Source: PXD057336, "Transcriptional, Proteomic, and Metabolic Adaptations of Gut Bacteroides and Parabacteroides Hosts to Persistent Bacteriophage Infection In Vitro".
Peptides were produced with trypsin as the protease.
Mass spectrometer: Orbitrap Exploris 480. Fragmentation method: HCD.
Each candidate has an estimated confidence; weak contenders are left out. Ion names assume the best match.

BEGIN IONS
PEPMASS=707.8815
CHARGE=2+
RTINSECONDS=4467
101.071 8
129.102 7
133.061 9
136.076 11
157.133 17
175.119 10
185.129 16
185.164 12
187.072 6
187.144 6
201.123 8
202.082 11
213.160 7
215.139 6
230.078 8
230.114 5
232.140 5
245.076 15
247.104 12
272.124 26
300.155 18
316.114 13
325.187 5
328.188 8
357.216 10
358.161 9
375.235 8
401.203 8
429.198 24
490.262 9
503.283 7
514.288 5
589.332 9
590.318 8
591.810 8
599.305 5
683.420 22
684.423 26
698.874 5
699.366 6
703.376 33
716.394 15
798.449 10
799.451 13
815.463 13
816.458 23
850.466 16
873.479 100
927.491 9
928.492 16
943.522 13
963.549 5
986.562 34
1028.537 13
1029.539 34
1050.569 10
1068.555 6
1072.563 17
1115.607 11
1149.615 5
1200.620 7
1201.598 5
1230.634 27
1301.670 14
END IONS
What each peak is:
- 157.13: a2
- 175.12: y1
- 185.13: b2
- 187.07: internal AD
- 201.12: internal TV
- 245.08: internal DE
- 300.16: b3
- 316.11: internal ADE
- 358.16: internal DEL
- 375.24: y3
- 401.20: a4
- 429.20: b4
- 490.26: y4
- 589.33: y5
- 599.31: b6
- 698.87: precursor-H2O^2
- 699.37: precursor-NH3^2
- 703.38: y6
- 798.45: y7-H2O
- 816.46: y7
- 873.48: y8
- 986.56: y9
- 1115.61: y10
- 1230.63: y11
- 1301.67: y12
Call: IADELGLNVDTVR (0.99)
Theoretical neutral mass: 1413.7464 Da
Cleavages seen: 11 of 12
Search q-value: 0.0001
Likely co-fragmented peptide: VGDITEDPIAAVGR, charge 2, m/z 706.87; its peaks: y2 232.14, b3 272.12, y7 683.42, y9 927.49, y10 1028.54